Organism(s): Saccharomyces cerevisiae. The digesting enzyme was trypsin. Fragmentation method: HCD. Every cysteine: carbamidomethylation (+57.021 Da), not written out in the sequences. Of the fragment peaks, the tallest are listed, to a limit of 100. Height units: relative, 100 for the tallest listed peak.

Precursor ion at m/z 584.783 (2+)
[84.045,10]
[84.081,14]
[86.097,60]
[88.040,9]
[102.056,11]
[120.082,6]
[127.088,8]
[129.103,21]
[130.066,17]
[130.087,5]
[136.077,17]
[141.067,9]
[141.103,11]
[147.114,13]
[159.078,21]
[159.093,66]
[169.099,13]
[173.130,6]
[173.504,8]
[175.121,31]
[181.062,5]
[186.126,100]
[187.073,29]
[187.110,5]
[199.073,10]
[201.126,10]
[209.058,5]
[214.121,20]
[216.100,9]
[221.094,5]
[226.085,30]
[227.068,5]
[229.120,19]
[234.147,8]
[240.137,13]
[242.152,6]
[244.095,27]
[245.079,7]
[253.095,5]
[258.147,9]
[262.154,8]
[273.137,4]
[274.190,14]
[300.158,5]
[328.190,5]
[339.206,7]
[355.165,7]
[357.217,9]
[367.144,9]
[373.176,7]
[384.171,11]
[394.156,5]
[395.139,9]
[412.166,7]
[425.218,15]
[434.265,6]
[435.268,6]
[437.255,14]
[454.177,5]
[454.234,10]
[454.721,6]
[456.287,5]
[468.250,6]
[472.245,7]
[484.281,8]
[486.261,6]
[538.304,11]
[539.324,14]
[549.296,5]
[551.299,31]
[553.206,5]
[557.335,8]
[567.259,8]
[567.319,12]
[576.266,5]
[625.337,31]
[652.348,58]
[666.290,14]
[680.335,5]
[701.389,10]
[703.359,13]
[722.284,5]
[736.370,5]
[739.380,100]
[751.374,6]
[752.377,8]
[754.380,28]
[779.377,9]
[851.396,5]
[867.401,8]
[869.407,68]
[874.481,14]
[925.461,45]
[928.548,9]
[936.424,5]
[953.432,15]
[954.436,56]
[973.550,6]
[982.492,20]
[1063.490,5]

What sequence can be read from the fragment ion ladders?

The precursor at m/z 584.783, charge 2+, has a neutral mass of 1167.551 Da.

y series from the C-terminal end, starting value H2O + H+ (19.018):
y1 175.121: +156.103 = R
y2 262.154: +87.033 = S
y3 425.218: +163.064 = Y
y4 538.304: +113.086 = L/I
y5 625.337: +87.033 = S
y6 754.380: +129.043 = E
y7 869.407: +115.027 = D
y8 982.492: +113.085 = L/I
Spacing between the final y ion and MH+: 186.07 = possibly W, or A + D, or E + G

Series: b; read from: N-terminus; start: a proton (1.007):
b 187.073: +186.066 = possibly W, or A + D, or E + G
b 300.158: +113.085 = L/I

The steps fix [gap 186.066]LDESLYSR, where a mass stands for residues that they leave open. I and L are not distinguished.

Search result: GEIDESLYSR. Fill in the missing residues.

GE weighs 186.064, for the gap of 186.066.
Calculated mass 1167.541 Da; observed 1167.551 Da.

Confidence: 0.99
Explained peaks: 869.41 = y7 | 86.10 = imm(L/I) | 625.34 = y5 | 175.12 = y1 | 187.07 = b2 | 754.38 = y6 | 159.08 = a2 | 982.49 = y8 | 136.08 = imm(Y) | 425.22 = y3 | 538.30 = y4 | 102.06 = imm(E) | 84.05 = imm(E-H2O) | 88.04 = imm(D) | 262.15 = y2 | 576.27 = precursor-NH3^2 | 851.40 = y7-H2O | 300.16 = b3 | 736.37 = y6-H2O